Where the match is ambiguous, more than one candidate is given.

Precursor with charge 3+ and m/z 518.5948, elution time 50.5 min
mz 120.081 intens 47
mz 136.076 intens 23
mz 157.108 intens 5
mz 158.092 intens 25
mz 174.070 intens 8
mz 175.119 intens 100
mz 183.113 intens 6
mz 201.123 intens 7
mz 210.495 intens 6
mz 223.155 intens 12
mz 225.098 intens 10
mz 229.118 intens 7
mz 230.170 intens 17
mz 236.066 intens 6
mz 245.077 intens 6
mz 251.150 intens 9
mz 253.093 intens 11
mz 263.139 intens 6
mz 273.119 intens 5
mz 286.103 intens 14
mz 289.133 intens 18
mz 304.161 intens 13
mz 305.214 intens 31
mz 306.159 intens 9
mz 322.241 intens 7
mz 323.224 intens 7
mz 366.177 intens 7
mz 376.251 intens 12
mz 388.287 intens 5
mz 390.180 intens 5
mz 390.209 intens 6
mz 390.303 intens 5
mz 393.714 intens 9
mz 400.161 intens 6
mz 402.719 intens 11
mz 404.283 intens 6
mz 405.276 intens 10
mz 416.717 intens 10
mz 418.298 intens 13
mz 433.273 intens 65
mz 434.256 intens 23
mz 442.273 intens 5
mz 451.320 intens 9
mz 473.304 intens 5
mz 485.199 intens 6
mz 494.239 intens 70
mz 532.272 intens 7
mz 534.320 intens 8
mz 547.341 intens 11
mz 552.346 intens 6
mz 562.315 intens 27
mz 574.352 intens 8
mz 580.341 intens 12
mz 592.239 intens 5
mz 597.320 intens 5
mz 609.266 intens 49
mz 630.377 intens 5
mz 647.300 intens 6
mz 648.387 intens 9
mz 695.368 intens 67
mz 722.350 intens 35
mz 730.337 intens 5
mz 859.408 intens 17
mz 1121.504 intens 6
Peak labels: y1 +R 175.119 | y2 +M 306.159 | y4 +ST 494.239 | y5 +D 609.266 | y6 +L 722.350 | y7 +H 859.408 | y9 +FD 1121.504 | b1 +[+304.2071]-Q 433.273 | b2 +F 580.341 | b3 +D 695.368 | b4^2+ +H 416.717 | y1-H2O 157.108 | y1-NH3 158.092 | y2-NH3 289.133 | y3-NH3 390.180 | y5-NH3 592.239 | a1 405.276 | a2 552.346 | int(LD-CO) 201.123 | int(HL-CO) 223.155 | int(DH-CO) 225.098 | int(LD) 229.118 | int(HL) 251.150 | int(DH) 253.093 | int(DHL) 366.177 | int(FDH) 400.161 | imm F 120.081 | cleaved tag 305.214
What it could be:
- [+304.2071]-QFDHLDSTMR - 99%
Mods: a TMTpro tag on the N-terminus | Intensity explained: 67% | Protein: Formimidoyltransferase-cyclodeaminase (Ftcd, O88618) | Position in protein: 383-392 | Organism: Rattus norvegicus | Order taken from the database: S7-T8

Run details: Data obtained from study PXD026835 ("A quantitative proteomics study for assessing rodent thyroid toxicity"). Source organism: Rattus norvegicus. Experimental condition: strain: Wistar (RjHan:WI), male; material: liver; fraction: 2. The proteins were cleaved with trypsin. Acquisition: HCD on Q Exactive HF.